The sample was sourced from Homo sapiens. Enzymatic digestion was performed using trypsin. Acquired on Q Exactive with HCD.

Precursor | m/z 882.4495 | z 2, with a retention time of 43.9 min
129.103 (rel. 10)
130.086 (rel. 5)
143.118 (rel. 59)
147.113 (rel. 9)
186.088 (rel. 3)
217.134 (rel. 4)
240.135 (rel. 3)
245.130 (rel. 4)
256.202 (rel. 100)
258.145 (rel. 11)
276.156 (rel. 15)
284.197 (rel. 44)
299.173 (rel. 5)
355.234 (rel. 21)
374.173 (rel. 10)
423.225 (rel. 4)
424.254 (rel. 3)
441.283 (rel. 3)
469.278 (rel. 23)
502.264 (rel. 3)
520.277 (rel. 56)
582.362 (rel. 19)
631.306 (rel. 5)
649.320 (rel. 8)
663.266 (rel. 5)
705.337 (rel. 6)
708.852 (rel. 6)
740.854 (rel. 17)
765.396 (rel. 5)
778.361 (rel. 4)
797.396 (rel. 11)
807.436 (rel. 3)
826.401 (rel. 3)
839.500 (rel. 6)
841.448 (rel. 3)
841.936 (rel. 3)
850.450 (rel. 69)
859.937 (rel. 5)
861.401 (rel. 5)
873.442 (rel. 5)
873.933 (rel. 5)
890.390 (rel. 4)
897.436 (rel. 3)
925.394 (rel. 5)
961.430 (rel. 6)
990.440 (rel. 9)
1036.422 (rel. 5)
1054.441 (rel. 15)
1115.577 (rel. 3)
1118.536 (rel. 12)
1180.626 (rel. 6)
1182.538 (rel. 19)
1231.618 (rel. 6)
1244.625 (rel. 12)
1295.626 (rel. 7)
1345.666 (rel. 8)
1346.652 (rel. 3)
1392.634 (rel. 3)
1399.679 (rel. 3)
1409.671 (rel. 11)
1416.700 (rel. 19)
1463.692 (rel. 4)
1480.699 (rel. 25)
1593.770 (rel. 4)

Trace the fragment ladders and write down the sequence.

With a charge of 2+, the precursor at m/z 882.4495 amounts to 1762.884 Da as a neutral molecule.

For the y series, read from the C-terminus and start from water plus a proton (19.018):
y1 147.113: +128.095 = K
y2 276.156: +129.043 = E
y3 423.225: +147.069 = F
y4 520.277: +97.052 = P
y5 649.320: +129.043 = E
y6 778.361: +129.041 = E
y7 925.394: +147.033 = M(+15.99)
y8 1054.441: +129.047 = E
y9 1182.538: +128.097 = K
y10 1295.626: +113.088 = L/I
y11 1409.671: +114.045 = N
y12 1480.699: +71.028 = A
MH+ exceeds the last y ion by 283.19, corresponding to residues left unassigned

The b-ion series, read from the N-terminus, with a start of 1.007 (one proton):
b ion 284.197: +283.190 = residues left unassigned
b ion 355.234: +71.037 = A
b ion 469.278: +114.044 = N
b ion 582.362: +113.084 = L/I
b ion 839.500: +257.138 = a gap that may be E + K, or R + T (this step gives no order)
b ion 1115.577: +276.077 = a gap that may be E + M(+15.99) (this step gives no order)
b ion 1244.625: +129.048 = E

Together the steps give (283.190 Da)ANLKEM[+15.9949]EEPFEK, with each open stretch written as its mass. L = Leu or Ile.

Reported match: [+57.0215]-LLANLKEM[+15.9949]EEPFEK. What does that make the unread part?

283.190: [+57.0215]-LL, 283.190 by calculation
Peptide mass: 1762.881 Da (calculated).

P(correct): 0.85
Fragment ions: 129.103 = y1-H2O, 130.086 = y1-NH3, 143.118 = a1, 147.113 = y1, 186.088 = int. AN, 217.134 = int. PF-CO, 245.130 = int. PF, 256.202 = a2, 258.145 = y2-H2O, 276.156 = y2, 284.197 = b2, 299.173 = int. LAN, 355.234 = b3, 374.173 = int. EPF, 423.225 = y3, 441.283 = a4, 469.278 = b4, 502.264 = y4-H2O, 520.277 = y4, 582.362 = b5, 631.306 = y5-H2O, 649.320 = y5, 705.337 = y11++, 708.852 = y12-CH4SO++, 740.854 = y12++, 765.396 = y13-CH4SO++, 778.361 = y6, 797.396 = y13++, 839.500 = b7, 850.450 = p-CH4SO++, 861.401 = y7-CH4SO, 873.442 = p-H2O++, 873.933 = p-NH3++, 925.394 = y7, 990.440 = y8-CH4SO, 1036.422 = y8-H2O, 1054.441 = y8, 1115.577 = b9, 1118.536 = y9-CH4SO, 1180.626 = b10-CH4SO, 1182.538 = y9, 1231.618 = y10-CH4SO, 1244.625 = b10, 1295.626 = y10, 1345.666 = y11-CH4SO, 1392.634 = y11-NH3, 1409.671 = y11, 1416.700 = y12-CH4SO, 1480.699 = y12